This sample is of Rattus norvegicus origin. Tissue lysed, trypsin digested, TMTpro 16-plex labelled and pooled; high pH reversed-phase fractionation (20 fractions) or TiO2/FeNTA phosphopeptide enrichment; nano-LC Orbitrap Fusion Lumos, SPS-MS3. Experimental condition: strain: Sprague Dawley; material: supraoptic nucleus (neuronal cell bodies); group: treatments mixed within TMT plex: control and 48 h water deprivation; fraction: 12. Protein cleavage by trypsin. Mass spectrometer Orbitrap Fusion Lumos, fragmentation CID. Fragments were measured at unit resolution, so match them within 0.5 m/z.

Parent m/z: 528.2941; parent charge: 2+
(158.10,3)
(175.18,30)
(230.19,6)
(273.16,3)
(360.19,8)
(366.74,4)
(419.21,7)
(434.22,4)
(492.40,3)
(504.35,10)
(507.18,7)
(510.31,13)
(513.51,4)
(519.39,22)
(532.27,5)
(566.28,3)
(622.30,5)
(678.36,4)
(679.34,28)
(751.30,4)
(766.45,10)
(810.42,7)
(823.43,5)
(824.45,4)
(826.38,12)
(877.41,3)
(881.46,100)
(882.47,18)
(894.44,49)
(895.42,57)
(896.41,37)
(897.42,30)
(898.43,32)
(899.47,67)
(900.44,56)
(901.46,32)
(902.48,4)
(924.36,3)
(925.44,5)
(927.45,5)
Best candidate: (tmtpro)-GGLFSDR
Estimated confidence: probable
Mods: a TMTpro tag on the N-terminus; Elemental formula: C40[13C]7H75N11[15N]2O14; Backbone bonds with an ion: 5 of 6; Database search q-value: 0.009
Assignments:
(158.10,3) y1-NH3
(175.18,30) y1
(230.19,6) ?
(273.16,3) y2-NH3
(360.19,8) y3-NH3
(366.74,4) ?
(419.21,7) b2
(434.22,4) ?
(492.40,3) ?
(504.35,10) a3
(507.18,7) y4-NH3
(510.31,13) ?
(513.51,4) ?
(519.39,22) precursor-H2O²⁺
(532.27,5) b3
(566.28,3) ?
(622.30,5) ?
(678.36,4) ?
(679.34,28) b4
(751.30,4) ?
(766.45,10) b5
(810.42,7) ?
(823.43,5) ?
(824.45,4) ?
(826.38,12) ?
(877.41,3) ?
(881.46,100) b6
(882.47,18) b6 13C
(894.44,49) ?
(895.42,57) ?
(896.41,37) ?
(897.42,30) ?
(898.43,32) ?
(899.47,67) ?
(900.44,56) ?
(901.46,32) ?
(902.48,4) ?
(924.36,3) ?
(925.44,5) ?
(927.45,5) ?